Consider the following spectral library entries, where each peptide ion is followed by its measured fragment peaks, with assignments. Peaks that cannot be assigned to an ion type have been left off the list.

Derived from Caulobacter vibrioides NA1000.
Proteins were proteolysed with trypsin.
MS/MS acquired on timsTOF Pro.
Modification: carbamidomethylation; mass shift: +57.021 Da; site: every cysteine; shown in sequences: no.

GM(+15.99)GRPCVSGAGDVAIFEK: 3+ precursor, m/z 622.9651
214.128 : 83 [int. GR]
258.091 : 256 [int. PC]
276.156 : 99 [y2]
338.139 : 127 [b6++]
423.225 : 455 [y3]
495.223 : 249 [b10++]
523.725 : 317 [b11++]
536.309 : 183 [y4]
572.230 : 122 [b12-H2O++]
607.343 : 643 [y5]
666.295 : 235 [b14++]
675.271 : 379 [b6]
706.409 : 376 [y6]
746.348 : 675 [a7]
774.334 : 782 [b7]
821.443 : 538 [y7]
861.372 : 395 [b8]
878.458 : 999 [y8]
900.388 : 260 [b9-H2O]
918.393 : 742 [b9]
949.495 : 187 [y9]
971.416 : 241 [b10-H2O]
1006.525 : 761 [y10]
1076.528 : 79 [y11-NH3]
1093.555 : 696 [y11]
1161.480 : 324 [b12]
1662.837 : 907 [y16]
Estimated probability: 0.99

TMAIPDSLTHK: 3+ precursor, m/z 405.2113
205.100 : 114 [a2]
266.160 : 194 [y2-H2O]
284.168 : 118 [y2]
368.194 : 160 [y3-NH3]
385.212 : 366 [y3]
399.211 : 116 [y7++]
567.323 : 164 [y5-H2O]
585.327 : 236 [y5]
682.350 : 208 [y6-H2O]
700.359 : 599 [y6]
797.415 : 999 [y7]
Estimated probability: 0.99

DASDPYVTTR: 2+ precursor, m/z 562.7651
233.128 : 18 [int. PY-CO]
256.092 : 23 [b3-H2O]
259.141 : 13 [y2-NH3]
261.121 : 43 [int. PY]
274.101 : 23 [b3]
276.167 : 20 [y2]
371.118 : 48 [b4-H2O]
377.214 : 175 [y3]
389.129 : 54 [b4]
463.181 : 10 [int. SDPY]
476.278 : 133 [y4]
553.758 : 16 [prec-H2O++]
639.345 : 205 [y5]
649.251 : 18 [b6]
736.398 : 999 [y6]
748.314 : 14 [b7]
851.424 : 190 [y7]
938.453 : 162 [y8]
Estimated probability: 0.99

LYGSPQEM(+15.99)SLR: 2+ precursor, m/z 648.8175
249.159 : 254 [a2]
277.154 : 195 [b2]
308.123 : 75 [int. YGS]
334.174 : 97 [b3]
458.271 : 55 [y4-CH4SO]
482.233 : 66 [y8++]
501.734 : 56 [y9-H2O++]
522.270 : 67 [y4]
583.267 : 50 [y10-H2O++]
592.273 : 109 [y10++]
639.806 : 71 [prec-H2O++]
651.311 : 98 [y5]
779.367 : 48 [y6]
812.423 : 283 [y7-CH4SO]
858.399 : 84 [b8-CH4SO]
876.423 : 999 [y7]
956.473 : 272 [y9-CH4SO]
963.457 : 204 [y8]
1020.474 : 677 [y9]
Estimated probability: 0.99

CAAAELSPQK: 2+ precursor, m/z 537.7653
204.080 : 43 [a2]
258.143 : 49 [y2-NH3]
303.112 : 403 [b3]
355.194 : 156 [y3-NH3]
372.223 : 795 [y3]
374.148 : 144 [b4]
459.257 : 457 [y4]
616.277 : 78 [b6]
772.418 : 630 [y7]
843.456 : 999 [y8]
914.494 : 268 [y9]
Estimated probability: 0.99